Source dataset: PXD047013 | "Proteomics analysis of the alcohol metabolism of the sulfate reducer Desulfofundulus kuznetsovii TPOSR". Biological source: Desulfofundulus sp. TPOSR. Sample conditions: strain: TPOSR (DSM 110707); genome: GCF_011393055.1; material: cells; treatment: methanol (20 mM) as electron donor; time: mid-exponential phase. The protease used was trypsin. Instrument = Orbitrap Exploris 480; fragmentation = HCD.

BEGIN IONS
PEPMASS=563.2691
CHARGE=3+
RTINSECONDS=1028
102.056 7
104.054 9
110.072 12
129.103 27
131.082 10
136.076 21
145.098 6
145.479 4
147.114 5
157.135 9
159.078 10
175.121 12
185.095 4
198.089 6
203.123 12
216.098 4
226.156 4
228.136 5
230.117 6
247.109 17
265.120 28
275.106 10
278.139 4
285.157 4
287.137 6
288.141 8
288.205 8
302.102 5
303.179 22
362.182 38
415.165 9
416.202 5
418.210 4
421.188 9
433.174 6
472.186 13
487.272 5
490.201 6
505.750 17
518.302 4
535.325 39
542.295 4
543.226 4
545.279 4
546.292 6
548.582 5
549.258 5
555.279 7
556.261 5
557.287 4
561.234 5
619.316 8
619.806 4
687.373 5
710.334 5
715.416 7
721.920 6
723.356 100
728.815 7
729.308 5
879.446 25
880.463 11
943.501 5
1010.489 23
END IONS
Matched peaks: y1 +R 175.12 | y2 +Q 303.18 | y3 +D 418.21 | y4^2 +H 278.14 | y6 +PA 723.36 | y6^2 362.18 | y8 +GV 879.45 | y9 +M 1010.49 | y9^2 505.75 | y10^2 +V 555.28 | y12^2 +GA 619.32 | b2-18 275.11 | b4-18 433.17 | b5-18 490.20 | b6-18 561.23 | a1 102.06 | a2 265.12 | GT-28 internal 131.08 | GT internal 159.08 | GTG-18 internal 198.09 | GTG internal 216.10 | GAV internal 228.14 | GTGA internal 287.14 | VMG internal 288.14 | PAHD internal 421.19 | imm M 104.05 | imm H 110.07 | imm Y 136.08
What it could be:
1. EYGTGAVMGVPAHDQR (0.99)
Mods: none | Chemical formula: C71H110N22O24S | Calculated monoisotopic mass: 1686.7784 Da | Intensity explained: 61% | Backbone bonds with an ion: 9 of 15 | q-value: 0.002 | Order not shown by the fragments: E1-T4, G5-A6, G9-V10, P11-A12